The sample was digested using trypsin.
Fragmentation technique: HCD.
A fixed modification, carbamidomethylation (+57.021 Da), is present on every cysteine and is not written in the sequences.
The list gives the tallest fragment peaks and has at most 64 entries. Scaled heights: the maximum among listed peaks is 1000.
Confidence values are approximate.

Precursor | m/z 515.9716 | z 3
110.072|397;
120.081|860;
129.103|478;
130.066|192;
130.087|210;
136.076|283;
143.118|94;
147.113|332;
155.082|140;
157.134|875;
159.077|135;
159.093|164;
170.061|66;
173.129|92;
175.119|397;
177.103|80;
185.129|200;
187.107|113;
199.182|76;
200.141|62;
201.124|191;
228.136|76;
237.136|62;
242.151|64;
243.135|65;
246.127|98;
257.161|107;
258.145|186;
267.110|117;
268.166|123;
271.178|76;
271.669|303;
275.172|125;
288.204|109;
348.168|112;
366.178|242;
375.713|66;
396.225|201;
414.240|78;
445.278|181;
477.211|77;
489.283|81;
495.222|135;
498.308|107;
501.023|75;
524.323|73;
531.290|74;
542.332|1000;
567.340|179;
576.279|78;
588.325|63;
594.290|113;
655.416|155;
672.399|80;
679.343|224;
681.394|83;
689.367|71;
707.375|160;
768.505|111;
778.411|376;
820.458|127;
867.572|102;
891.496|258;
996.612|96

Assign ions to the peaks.
m/z 147.113: y(1)
m/z 275.172: y(2)
m/z 445.278: y(4)
m/z 542.332: y(5)
m/z 271.669: y(5)^2+
m/z 655.416: y(6)
m/z 768.505: y(7)
m/z 867.572: y(8)
m/z 996.612: y(9)
m/z 567.340: y(10)^2+
m/z 681.394: y(12)^2+
m/z 185.129: b(2)
m/z 679.343: b(6)
m/z 778.411: b(7)
m/z 891.496: b(8)
m/z 129.103: y(1)-H2O
m/z 130.087: y(1)-NH3
m/z 257.161: y(2)-H2O
m/z 258.145: y(2)-NH3
m/z 157.134: a(2)
m/z 155.082: internal PG
m/z 237.136: internal VH
m/z 242.151: internal LQ
m/z 243.135: internal IE
m/z 267.110: internal HE
m/z 268.166: internal LPG
m/z 348.168: internal EVH-H2O
m/z 366.178: internal EVH
m/z 396.225: internal PGLQ
m/z 495.222: internal EVHE
m/z 110.072: H immonium

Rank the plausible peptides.
AIEVHEVLLPGLQK (prob. 99%)

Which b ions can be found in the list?
b2, b6, b7 and b8.

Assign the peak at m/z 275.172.
Assignment for m/z 275.172: y(2), i.e. the last 2 residues (QK), charge 1+.

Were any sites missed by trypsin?
Missed sites: 0.